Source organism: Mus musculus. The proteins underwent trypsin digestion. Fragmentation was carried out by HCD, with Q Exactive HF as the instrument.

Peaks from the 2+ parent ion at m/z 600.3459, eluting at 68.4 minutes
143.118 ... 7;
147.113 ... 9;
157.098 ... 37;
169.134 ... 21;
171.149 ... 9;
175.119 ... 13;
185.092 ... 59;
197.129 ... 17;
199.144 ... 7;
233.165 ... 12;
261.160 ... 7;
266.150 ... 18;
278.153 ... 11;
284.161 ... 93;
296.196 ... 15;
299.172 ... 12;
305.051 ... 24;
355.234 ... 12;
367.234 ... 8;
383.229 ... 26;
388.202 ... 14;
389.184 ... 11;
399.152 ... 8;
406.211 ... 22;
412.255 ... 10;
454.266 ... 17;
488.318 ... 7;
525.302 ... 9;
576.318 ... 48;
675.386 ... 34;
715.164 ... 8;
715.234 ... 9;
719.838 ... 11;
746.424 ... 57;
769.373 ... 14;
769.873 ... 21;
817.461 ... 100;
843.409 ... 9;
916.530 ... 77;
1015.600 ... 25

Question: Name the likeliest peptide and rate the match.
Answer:
1. SPVVAAVGIQMK	near certain

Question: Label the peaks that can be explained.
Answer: y1 (147.113) | a2 (157.098) | internal PV-CO (169.134) | internal VV-CO (171.149) | b2 (185.092) | internal PV (197.129) | internal VV (199.144) | b3-H2O (266.150) | y2 (278.153) | b3 (284.161) | internal PVV (296.196) | internal GIQ (299.172) | a4 (355.234) | internal PVVA (367.234) | b4 (383.229) | y3-H2O (388.202) | y3-NH3 (389.184) | y3 (406.211) | b5 (454.266) | b6 (525.302) | y5 (576.318) | y6 (675.386) | y7 (746.424) | y8 (817.461) | y9 (916.530) | y10 (1015.600)

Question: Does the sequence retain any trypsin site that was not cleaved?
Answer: Missed sites: 0.

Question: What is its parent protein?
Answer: Voltage-dependent calcium channel subunit alpha-2/delta-3 (Cacna2d3, Q9Z1L5), residues 812 to 823.

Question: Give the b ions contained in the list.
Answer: b2, b3, b4, b5 and b6.